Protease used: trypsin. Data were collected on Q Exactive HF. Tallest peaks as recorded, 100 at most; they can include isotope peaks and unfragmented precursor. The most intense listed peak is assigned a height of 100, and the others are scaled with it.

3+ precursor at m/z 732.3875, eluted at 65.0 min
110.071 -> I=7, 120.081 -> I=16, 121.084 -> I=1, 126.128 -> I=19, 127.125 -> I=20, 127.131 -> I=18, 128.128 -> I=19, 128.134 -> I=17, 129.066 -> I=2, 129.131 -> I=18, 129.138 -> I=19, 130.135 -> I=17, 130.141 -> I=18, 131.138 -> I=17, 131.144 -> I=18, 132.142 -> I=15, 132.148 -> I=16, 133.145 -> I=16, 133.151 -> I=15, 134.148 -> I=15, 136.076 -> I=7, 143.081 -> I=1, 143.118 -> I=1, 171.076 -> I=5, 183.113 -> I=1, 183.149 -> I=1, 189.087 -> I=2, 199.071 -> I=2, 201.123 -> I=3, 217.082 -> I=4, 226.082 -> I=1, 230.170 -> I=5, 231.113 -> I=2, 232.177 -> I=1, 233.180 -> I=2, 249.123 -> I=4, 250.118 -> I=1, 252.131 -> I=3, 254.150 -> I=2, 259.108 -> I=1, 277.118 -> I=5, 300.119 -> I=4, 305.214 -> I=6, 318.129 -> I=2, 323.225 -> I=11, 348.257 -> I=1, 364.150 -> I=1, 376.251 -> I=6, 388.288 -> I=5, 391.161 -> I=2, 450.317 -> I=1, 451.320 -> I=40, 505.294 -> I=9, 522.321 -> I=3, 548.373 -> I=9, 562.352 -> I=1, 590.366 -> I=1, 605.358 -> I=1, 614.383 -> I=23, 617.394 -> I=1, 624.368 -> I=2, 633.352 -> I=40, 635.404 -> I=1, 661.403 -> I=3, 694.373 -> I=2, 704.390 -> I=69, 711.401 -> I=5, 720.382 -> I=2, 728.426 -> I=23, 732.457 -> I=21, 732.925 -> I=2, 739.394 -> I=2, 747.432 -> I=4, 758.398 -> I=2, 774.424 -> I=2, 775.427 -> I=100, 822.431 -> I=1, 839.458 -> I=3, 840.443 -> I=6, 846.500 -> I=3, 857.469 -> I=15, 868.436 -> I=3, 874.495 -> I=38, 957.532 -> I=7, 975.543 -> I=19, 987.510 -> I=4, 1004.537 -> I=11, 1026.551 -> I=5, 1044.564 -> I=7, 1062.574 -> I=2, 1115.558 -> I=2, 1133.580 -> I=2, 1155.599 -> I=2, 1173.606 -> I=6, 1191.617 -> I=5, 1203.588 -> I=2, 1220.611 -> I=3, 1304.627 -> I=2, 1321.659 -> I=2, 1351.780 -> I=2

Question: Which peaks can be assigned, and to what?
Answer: y1 +K[TMTpro] (451.320); y2 +Y (614.383); y3 +N (728.426); y4 +E (857.469); y5 +F (1004.537); y6 +E (1133.580); y7 +S (1220.611); y8 +T (1321.659); b1 +[TMTpro]-A (376.251); b2 +E (505.294); b3 +Q (633.352); b4 +A (704.390); b5 +A (775.427); b6 +V (874.495); b7 +T (975.543); b8 +S (1062.574); b9 +E (1191.617); y3-NH3 (711.401); y4-H2O (839.458); y4-NH3 (840.443); y5-NH3 (987.510); y7-NH3 (1203.588); y8-NH3 (1304.627); b5-NH3 (758.398); b7-H2O (957.532); b8-H2O (1044.564); b9-H2O (1173.606); a1 (348.257); a3 (605.358); a5 (747.432); a6 (846.500); int AA (143.081); int TS-H2O (171.076); int VT-H2O (183.113); int TS (189.087); int SE-H2O (199.071); int VT (201.123); int SE (217.082); int EF-CO (249.123); int EF-H2O (259.108); int EF (277.118); int TSE-H2O (300.119); int TSE (318.129); int SEF (364.150); int FEN (391.161); imm. F (120.081); imm. Y (136.076); tag ion (305.214); tag reporter (126.128); tag reporter (127.125); tag reporter (127.131); tag reporter (128.128); tag reporter (128.134); tag reporter (129.131); tag reporter (129.138); tag reporter (130.135); tag reporter (130.141); tag reporter (131.138); tag reporter (131.144); tag reporter (132.142); tag reporter (132.148); tag reporter (133.145); tag reporter (133.151); tag reporter (134.148); imm. F isotope (121.084)

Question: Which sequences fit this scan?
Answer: [TMTpro]-AEQAAVTSEFENYK[TMTpro] [high, 99%]

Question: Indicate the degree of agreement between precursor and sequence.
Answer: Error in ppm: +0.2 (calculated m/z 732.3874).

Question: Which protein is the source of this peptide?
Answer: GRIP and coiled-coil domain-containing protein 2 (Gcc2, D3ZZL9), residues 1302 to 1315.